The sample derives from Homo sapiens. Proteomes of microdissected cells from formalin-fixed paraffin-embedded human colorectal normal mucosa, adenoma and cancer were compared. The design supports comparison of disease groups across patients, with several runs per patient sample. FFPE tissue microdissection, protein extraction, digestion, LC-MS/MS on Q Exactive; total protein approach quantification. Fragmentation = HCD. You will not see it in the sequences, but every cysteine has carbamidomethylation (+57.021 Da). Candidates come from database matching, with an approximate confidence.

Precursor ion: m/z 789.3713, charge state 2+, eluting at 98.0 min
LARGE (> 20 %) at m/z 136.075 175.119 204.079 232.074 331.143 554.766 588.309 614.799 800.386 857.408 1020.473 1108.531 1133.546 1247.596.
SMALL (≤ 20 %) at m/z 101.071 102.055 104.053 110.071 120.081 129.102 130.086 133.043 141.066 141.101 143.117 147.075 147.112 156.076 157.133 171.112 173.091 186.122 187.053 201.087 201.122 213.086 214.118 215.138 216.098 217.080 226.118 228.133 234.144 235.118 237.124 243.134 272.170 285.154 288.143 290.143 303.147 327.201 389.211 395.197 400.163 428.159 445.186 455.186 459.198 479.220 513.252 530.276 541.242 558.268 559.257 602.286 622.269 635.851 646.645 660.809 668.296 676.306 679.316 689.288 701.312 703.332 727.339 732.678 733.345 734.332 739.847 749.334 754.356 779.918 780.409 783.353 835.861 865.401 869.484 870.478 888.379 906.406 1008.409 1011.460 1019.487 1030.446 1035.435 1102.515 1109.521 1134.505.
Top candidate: CAVNLYGPDAQVDR
Conf.: 99%
Other possibilities: nothing close
Molecular formula: C66H104N20O23S
Precursor error: -1.5 ppm
Explained intensity: 53%
Cleavages seen: 11 of 13
Neutral mass: 1576.728 Da
Order taken from the database: C1-A2, A10-Q11
Peak identities:
mz,ion
101.071,imm(Q)
133.043,a1
136.075,imm(Y)
143.117,int(AV-CO)
171.112,int(AV)
175.119,y1
186.122,int(VN-CO)
204.079,a2
213.086,int(PD)
214.118,int(VN)
228.133,int(NL)
232.074,b2
285.154,int(AVN)
290.143,y2
303.147,a3
327.201,int(VNL)
331.143,b3
389.211,y3
428.159,b4-NH3
445.186,b4
530.276,a5
541.242,b5-NH3
558.268,b5
588.309,y5
703.332,y6
783.353,y7-NH3
800.386,y7
857.408,y8
1020.473,y9
1133.546,y10
1247.596,y11